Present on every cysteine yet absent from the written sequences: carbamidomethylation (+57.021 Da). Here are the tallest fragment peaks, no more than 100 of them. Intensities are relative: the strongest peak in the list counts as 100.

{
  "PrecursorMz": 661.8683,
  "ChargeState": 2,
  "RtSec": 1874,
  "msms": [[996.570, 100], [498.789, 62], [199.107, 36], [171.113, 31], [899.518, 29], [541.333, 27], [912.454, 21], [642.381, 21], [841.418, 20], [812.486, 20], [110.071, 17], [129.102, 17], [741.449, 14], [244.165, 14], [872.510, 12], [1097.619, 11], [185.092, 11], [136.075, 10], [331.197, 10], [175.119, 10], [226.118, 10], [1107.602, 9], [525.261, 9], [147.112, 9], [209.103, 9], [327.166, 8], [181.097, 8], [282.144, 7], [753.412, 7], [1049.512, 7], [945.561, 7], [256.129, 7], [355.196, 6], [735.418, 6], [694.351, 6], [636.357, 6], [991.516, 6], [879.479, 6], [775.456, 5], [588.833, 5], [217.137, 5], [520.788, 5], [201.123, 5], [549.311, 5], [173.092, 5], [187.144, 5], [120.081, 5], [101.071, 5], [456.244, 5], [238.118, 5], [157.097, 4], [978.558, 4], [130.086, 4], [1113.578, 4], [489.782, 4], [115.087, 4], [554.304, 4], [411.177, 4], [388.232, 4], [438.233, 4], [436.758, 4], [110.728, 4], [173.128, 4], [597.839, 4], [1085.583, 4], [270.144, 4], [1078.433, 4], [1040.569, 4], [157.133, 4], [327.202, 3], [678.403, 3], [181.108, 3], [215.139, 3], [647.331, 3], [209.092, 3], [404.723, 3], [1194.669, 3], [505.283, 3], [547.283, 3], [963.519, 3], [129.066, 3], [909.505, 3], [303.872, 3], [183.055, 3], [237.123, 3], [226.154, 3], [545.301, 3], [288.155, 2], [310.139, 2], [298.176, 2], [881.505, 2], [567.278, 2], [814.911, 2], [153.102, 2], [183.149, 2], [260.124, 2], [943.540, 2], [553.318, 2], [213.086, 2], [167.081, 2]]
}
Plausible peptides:
  GAPTPSAVTPLSPK, probability 0.99
Calculated mass: 1321.7242 Da; Mass error: -1.6 ppm; Share of listed intensity explained: 62%; Bonds covered: 11 of 13; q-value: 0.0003; From protein: Nascent polypeptide-associated complex subunit alpha, muscle-specific form (NACA, E9PAV3); Taxon: Homo sapiens; Observed mass: 1321.722 Da
Marked peaks: 147.112 (y1), 244.165 (y2), 331.197 (y3), 541.333 (y5), 642.381 (y6), 741.449 (y7), 812.486 (y8), 899.518 (y9), 996.570 (y10), 498.789 (y10++), 1097.619 (y11), 549.311 (y11++), 1194.669 (y12), 597.839 (y12++), 129.066 (b2), 226.118 (b3), 327.166 (b4), 129.102 (y1-H2O), 130.086 (y1-NH3), 226.154 (y2-H2O), 881.505 (y9-H2O), 978.558 (y10-H2O), 489.782 (y10-H2O++), 588.833 (y12-H2O++), 101.071 (a2), 157.097 (internal PS-CO), 167.081 (internal PS-H2O), 171.113 (internal AV), 173.128 (internal VT-CO), 181.097 (internal PT-H2O), 185.092 (internal PS), 199.107 (internal PT), 201.123 (internal VT), 238.118 (internal PSA-H2O), 256.129 (internal PSA), 270.144 (internal APT), 298.176 (internal VTP), 355.196 (internal PSAV), 456.244 (internal PSAVT)

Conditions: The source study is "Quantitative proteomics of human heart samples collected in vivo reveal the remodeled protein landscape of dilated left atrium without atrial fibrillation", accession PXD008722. Sample origin: Homo sapiens. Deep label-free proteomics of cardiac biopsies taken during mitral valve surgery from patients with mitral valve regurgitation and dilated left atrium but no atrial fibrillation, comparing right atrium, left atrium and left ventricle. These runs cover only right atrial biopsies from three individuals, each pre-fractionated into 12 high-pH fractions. Sample conditions: material: right atrium biopsy; clinical group: mitral valve regurgitation; fraction: 2. Proteolysis was carried out with trypsin. Spectra were recorded on Q Exactive using HCD fragmentation.